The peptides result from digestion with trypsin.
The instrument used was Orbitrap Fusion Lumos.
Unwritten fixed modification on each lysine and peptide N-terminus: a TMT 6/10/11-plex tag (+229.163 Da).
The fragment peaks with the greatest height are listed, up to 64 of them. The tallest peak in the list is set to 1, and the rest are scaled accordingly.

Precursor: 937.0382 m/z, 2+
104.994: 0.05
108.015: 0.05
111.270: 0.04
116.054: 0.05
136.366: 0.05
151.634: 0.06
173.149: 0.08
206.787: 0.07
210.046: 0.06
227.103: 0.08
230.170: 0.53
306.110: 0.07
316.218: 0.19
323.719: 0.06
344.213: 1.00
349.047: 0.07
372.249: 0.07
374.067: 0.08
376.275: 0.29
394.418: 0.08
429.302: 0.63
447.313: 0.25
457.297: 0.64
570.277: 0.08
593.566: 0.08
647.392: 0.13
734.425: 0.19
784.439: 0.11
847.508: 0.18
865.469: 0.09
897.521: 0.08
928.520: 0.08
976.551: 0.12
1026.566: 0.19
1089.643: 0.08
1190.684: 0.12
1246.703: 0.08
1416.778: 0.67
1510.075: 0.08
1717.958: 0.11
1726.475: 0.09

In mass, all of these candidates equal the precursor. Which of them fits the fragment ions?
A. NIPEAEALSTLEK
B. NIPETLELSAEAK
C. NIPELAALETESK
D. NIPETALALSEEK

B. Matches (b and y ions) = 5 for A, 14 for B, 5 for C and 7 for D.

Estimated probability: 0.99
Annotated peaks: y1 +K 376.28, y2 +A 447.31, y4 +AE 647.39, y5 +S 734.43, y6 +L 847.51, y7 +E 976.55, y8 +L 1089.64, y9 +T 1190.68, y11 +PE 1416.78, b1 +N 344.21, b2 +I 457.30, b5 +PET 784.44, b6 +L 897.52, b7 +E 1026.57, a1 316.22, a2 429.30, p-NH3(2+) 928.52, int PE 227.10, int PETLE 570.28, cleaved tag 230.17